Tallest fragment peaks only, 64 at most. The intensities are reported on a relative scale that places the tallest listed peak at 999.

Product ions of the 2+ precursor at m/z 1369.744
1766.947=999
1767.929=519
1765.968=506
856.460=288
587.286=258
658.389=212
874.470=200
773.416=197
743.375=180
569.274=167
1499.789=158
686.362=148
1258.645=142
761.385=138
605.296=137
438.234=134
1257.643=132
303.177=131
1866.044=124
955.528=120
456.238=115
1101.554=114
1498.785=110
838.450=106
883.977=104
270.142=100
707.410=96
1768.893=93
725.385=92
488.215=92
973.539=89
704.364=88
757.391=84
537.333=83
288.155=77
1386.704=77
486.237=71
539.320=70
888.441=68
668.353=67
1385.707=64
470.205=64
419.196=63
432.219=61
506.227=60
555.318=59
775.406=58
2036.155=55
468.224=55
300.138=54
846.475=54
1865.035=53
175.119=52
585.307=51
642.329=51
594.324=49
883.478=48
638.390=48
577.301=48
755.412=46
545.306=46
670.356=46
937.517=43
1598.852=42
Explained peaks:
175.119,y1
270.142,b3-18
288.155,b3
303.177,y3
419.196,b4
432.219,y4
488.215,b5-18
506.227,b5
545.306,y5
577.301,a6
587.286,b6-18
605.296,b6
658.389,y6
704.364,b7
743.375,b8-18
761.385,b8
773.416,y7
846.475,a9
856.460,b9-18
874.470,b9
883.478,y17^2
888.441,y8
955.528,b10-18
973.539,b10
1101.554,y10
1257.643,y12
1258.645,y12 M+1
1385.707,y13
1386.704,y13 M+1
1498.785,y14
1499.789,y14 M+1
Peptide matches: {"TSVMSVVGLVPAVLQGVNVDDLLEGAR": "99%"}
Modified residues: none; Molecular formula: C119H204N32O39S; Backbone bonds with an ion: 19 of 26; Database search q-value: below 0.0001; From protein: Glucose-6-phosphate isomerase (pgi, B2UNS2); Species: Akkermansia muciniphila; Observed mass: 2737.473 Da; Residues the ladder does not order: T1-V3, P11-V13, G16-V17, N18-V19, G25-A26

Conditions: Taxonomy: Akkermansia muciniphila ATCC BAA-835. Experimental condition: strain: MucT (ATCC BAA-835); material: cells; medium: basal medium; treatment: vehicle control; time: 21 h. Digested with trypsin. Data were collected with HCD fragmentation on Orbitrap Exploris 480.